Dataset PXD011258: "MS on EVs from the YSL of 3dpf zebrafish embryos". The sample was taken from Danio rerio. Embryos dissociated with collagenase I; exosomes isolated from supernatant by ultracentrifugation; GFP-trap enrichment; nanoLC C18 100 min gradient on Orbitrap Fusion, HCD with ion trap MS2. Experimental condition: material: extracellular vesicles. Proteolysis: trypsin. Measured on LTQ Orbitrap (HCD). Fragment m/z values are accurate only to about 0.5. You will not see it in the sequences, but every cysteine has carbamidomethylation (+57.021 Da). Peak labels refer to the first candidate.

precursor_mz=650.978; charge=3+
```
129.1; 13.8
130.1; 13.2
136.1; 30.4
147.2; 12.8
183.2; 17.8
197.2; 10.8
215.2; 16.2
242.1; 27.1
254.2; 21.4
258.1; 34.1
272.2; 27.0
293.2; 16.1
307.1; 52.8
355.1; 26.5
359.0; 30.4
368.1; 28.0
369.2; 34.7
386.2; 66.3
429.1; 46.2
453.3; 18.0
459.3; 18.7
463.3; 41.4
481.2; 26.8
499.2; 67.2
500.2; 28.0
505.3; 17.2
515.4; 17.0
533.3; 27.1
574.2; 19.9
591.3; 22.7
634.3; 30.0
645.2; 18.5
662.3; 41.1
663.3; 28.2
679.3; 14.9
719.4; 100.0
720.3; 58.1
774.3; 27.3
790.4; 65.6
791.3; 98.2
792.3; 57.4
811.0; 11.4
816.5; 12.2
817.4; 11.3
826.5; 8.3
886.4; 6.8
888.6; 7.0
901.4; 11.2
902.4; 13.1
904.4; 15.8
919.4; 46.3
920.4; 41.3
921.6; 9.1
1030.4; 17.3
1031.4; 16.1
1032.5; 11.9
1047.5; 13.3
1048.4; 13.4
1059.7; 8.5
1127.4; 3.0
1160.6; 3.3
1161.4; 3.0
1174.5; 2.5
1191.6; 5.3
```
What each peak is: 147.2 = y(1) +K, 307.1 = y(2) +C, 463.3 = y(4) +GV, 591.3 = y(5) +Q, 719.4 = y(7) +GA, 790.4 = y(8) +A, 919.4 = y(9) +E, 1047.5 = y(10) +Q, 1160.6 = y(11) +L, 272.2 = b(2) +[Acetyl]-TQ, 386.2 = b(3) +N, 499.2 = b(4) +I, 791.3 = b(6) +YE, 1161.4 = b(9) +LQE, 129.1 = y(1)-H2O, 574.2 = y(5)-NH3, 901.4 = y(9)-H2O, 902.4 = y(9)-NH3, 1030.4 = y(10)-NH3, 515.4 = y(10)-H2O++, 254.2 = b(2)-H2O, 368.1 = b(3)-H2O, 481.2 = b(4)-H2O, 774.3 = b(6)-NH3, 886.4 = b(7)-H2O, 634.3 = a(5), 662.3 = y(6) or b(5), 904.4 = b(7) or y(16)++, 136.1 = Imm-Y, 500.2 = b(4) M+1, 720.3 = y(7) M+1, 792.3 = b(6) M+1
Best hit: [Acetyl]-TQNIYELQEAGAQGVCK [moderate, 75%]
Precursor neutral mass: 1949.912 Da